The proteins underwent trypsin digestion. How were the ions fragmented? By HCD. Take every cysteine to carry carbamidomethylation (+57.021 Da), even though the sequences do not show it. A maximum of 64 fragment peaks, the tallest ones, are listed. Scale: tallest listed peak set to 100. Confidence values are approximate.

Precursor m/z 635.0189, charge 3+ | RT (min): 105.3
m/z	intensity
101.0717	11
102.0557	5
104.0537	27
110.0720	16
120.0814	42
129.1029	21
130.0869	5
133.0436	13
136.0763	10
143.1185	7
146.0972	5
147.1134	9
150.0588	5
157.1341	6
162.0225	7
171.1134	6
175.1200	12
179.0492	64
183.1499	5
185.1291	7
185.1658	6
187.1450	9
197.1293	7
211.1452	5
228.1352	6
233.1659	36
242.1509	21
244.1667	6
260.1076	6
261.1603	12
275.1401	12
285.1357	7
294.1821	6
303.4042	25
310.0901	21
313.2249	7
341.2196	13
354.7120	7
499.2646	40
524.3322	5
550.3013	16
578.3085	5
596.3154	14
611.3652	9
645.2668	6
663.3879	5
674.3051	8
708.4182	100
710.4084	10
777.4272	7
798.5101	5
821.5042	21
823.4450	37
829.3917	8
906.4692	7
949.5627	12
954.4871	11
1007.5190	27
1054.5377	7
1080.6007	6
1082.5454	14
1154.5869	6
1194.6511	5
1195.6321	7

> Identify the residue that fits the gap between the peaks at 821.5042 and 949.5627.
That is a gap of 128.0585, so it matches glutamine (Q) (residue mass 128.0586).

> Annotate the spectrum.
101.07 [imm(Q)]; 104.05 [imm(M)]; 110.07 [imm(H)]; 175.12 [y1]; 354.71 [y6 2+]; 499.26 [b4]; 524.33 [y4]; 578.31 [b5-H2O]; 596.32 [b5]; 611.37 [y5]; 708.42 [y6]; 821.50 [y7]; 823.45 [b7]; 949.56 [y8]; 954.49 [b8]; 1080.60 [y9]; 1082.55 [b9]; 1194.65 [y10]; 1195.63 [b10]

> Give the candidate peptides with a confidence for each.
RINDPLNMQLPSHLVR
P(correct): 99%

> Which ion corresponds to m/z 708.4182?
m/z 708.4182 is due to y6, that is, the last 6 residues (PSHLVR), charge 1+.